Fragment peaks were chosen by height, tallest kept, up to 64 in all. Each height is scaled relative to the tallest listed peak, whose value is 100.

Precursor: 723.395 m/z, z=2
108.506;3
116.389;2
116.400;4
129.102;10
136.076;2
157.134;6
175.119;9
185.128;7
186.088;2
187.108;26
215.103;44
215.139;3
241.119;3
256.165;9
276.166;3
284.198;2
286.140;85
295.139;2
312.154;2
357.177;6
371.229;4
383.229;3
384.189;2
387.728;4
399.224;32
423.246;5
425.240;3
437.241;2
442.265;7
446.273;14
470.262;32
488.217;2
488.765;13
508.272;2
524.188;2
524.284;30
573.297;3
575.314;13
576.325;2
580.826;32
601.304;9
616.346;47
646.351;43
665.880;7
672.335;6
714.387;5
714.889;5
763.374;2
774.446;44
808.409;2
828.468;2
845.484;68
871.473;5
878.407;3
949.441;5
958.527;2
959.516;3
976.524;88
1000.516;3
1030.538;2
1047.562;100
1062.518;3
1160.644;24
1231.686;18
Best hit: DVALAMAKAEGLTR
Assignment confidence: 0.99
Modified residues: none
Monoisotopic mass: 1444.7708 Da
From protein: Ketol-acid reductoisomerase (NADP(+)) (ilvC, B2URB8)
Position in protein: 161-174
Order not fixed by the main ion series: G11-L12
Fragment ions:
1047.56 → y10
976.52 → y9
286.14 → b3
845.48 → y8
616.35 → y12++
774.45 → y7
215.10 → b2
646.35 → y6
580.83 → y11++
470.26 → b5
399.22 → b4
524.28 → y10++
187.11 → a2
1160.64 → y11
1231.69 → y12
446.27 → y4
488.77 → y9++
575.31 → y5
601.30 → b6
175.12 → y1
256.17 → internal ALA
442.27 → a5
185.13 → internal AL
665.88 → y13++
672.34 → b7
157.13 → internal AL-CO
714.89 → parent-H2O++ 13C
714.39 → parent-H2O++
423.25 → y8++
871.47 → b9
371.23 → a4
387.73 → y7++
215.14 → internal LT
276.17 → y2
1000.52 → b10
1030.54 → y10-NH3
284.20 → internal VAL

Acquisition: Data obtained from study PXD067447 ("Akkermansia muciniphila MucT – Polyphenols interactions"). Taxon: Akkermansia muciniphila ATCC BAA-835. Sample conditions: strain: MucT (ATCC BAA-835); material: cells; medium: basal medium; treatment: vehicle control; time: 21 h. Proteins were digested with trypsin. Note that the data were acquired on Orbitrap Exploris 480 with HCD fragmentation.